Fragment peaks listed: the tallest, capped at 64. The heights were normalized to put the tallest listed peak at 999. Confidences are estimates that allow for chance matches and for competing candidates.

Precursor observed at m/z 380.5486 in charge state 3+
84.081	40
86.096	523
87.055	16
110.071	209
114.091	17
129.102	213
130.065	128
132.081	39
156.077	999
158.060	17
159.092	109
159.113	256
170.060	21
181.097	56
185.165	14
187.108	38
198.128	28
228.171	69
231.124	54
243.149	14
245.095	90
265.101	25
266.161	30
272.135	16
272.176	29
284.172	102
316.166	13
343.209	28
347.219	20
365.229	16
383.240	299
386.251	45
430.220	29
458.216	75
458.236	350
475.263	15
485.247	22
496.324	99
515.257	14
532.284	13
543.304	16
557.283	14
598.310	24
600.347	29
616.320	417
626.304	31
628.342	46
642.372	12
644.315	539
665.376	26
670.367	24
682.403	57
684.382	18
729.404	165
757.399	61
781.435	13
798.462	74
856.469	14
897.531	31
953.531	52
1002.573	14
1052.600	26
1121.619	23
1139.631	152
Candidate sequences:
  SVRDWIVKH: 0.99
Elemental formula: C52H82N16O13 | Theoretical neutral mass: 1138.6247 Da | Explained intensity: 79% | Backbone bonds with an ion: 8 of 8 | Protein: Nuclear pore complex protein Nup50 (NUP50, Q9UKX7) | Organism: Homo sapiens | Measured neutral mass: 1138.624 Da
Ions assigned:
- 84.081: imm K-NH3
- 86.096: imm L/I
- 110.071: imm H
- 156.077: y_1
- 159.092: imm W
- 159.113: a_2
- 187.108: b_2
- 228.171: internal-VK
- 266.161: y_2-H2O
- 272.135: internal-RD
- 284.172: y_2
- 343.209: b_3
- 365.229: y_3-H2O
- 383.240: y_3
- 458.216: internal-RDW
- 458.236: b_4
- 496.324: y_4
- 557.283: internal-VRDW
- 616.320: a_5
- 626.304: b_5-H2O
- 644.315: b_5
- 665.376: y_5-NH3
- 682.403: y_5
- 729.404: a_6
- 757.399: b_6
- 856.469: b_7
- 953.531: y_7
- 1052.600: y_8
- 1139.631: precursor

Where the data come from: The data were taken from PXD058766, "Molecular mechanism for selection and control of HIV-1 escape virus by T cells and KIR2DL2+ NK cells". The study covers Homo sapiens and Human immunodeficiency virus 1. Sample conditions: strain: CD4.221-C*12:02; material: B lymphoblastoid cells; treatment: HIV-1 NL4-3 PolV472A infection; genotype: virus Pol V472A mutant; time: 3 days post infection; extract: HLA class I peptides (W6/32 immunoprecipitation); fraction: even fraction pool. Measurement was carried out with no protease digestion. The data come from Q Exactive HF.